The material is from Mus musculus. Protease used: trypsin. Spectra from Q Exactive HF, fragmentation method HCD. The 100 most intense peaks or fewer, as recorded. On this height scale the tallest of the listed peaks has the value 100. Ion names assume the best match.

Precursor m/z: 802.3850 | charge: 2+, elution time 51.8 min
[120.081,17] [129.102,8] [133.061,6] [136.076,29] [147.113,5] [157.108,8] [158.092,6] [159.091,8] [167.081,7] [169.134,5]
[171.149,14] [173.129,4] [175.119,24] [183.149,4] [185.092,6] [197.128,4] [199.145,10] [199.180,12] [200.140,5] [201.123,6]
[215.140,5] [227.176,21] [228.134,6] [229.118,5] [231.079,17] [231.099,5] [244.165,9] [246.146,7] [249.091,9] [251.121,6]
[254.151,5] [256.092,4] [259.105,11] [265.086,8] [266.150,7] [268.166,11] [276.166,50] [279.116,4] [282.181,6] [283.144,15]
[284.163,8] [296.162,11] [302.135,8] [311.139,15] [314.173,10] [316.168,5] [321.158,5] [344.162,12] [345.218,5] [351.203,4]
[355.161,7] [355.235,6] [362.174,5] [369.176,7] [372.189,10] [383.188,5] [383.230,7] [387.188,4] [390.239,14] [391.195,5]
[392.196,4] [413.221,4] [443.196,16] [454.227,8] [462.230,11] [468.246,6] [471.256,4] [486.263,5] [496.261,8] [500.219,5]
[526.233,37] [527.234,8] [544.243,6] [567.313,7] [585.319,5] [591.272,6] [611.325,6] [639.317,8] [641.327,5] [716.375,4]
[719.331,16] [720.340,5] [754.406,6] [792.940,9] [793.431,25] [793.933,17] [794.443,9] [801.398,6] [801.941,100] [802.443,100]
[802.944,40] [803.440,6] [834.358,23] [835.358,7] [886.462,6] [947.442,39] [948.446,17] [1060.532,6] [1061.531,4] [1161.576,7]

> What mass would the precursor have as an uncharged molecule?
1602.755 Da, the result of (m/z minus 1.00728) times 2.

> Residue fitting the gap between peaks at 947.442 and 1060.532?
The residue matching the gap of 113.090 is leucine or isoleucine (L/I), residue mass 113.084.

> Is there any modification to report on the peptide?
Yes. To report: cyclisation to pyroglutamate on the N-terminus and oxidation on M4.

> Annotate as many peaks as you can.
175.119  y1
276.166  y2
391.195  y3
462.230  y4
591.272  y5
719.331  y6
834.358  y7
947.442  y8
1060.532  y9
1161.576  y10
296.162  b3
443.196  b4
544.243  b5
157.108  y1-18
158.092  y1-17
526.233  b5-18
639.317  b6-18
268.166  a3
344.162  internal IM(+15.99)T-18
362.174  internal IM(+15.99)T
527.234  b5-18 iso1
720.340  y6 iso1
835.358  y7 iso1
948.446  y8 iso1
1061.531  y9 iso1

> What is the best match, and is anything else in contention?
(-17.03)-QAIM(+15.99)TILDQEADTR 99%

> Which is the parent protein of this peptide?
Meprin A subunit alpha (Mep1a, P28825), residues 506 to 519.

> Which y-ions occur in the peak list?
y1, y2, y3, y4, y5, y6, y7, y8, y9 and y10.

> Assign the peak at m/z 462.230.
m/z 462.230 is y4: the last 4 residues (ADTR), charge 1+.